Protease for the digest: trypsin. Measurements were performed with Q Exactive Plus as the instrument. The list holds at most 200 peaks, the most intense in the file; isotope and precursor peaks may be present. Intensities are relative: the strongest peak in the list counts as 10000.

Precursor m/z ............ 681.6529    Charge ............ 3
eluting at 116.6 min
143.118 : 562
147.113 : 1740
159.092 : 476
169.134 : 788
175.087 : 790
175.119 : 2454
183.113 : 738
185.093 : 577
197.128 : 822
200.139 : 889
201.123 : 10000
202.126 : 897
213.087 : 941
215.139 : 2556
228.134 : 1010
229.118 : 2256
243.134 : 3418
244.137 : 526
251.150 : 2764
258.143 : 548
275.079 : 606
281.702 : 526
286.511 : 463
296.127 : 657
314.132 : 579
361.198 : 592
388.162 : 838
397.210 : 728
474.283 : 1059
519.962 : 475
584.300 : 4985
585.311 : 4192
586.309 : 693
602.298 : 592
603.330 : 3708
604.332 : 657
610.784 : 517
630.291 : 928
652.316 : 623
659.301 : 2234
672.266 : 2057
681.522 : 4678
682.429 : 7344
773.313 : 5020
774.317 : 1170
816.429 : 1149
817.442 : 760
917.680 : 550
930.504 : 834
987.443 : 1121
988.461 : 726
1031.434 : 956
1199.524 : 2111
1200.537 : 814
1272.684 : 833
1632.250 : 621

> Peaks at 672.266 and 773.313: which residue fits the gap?
The gap equals 101.047 and corresponds to threonine (T), which has a residue mass of 101.048.

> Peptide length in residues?
17 residues long.

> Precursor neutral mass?
The calculation (m/z − 1.00728) × 3 returns 2041.937 Da.

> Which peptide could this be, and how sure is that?
LEIC(cam)NLTPDTLTC(cam)DSYK 99%

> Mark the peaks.
y6: 773.31
b2: 243.13
a2: 215.14
y10: 1199.52
y5: 672.27
y1: 147.11
y6+i: 774.32
y8: 987.44
b5: 630.29
int IC(cam)N: 388.16
y10+i: 1200.54
y3: 397.21
int TPD-H2O: 296.13
a5: 602.30
int TPD: 314.13
b2+i: 244.14

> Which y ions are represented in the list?
y1, y3, y5, y6, y8 and y10.

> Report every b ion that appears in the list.
b2 and b5.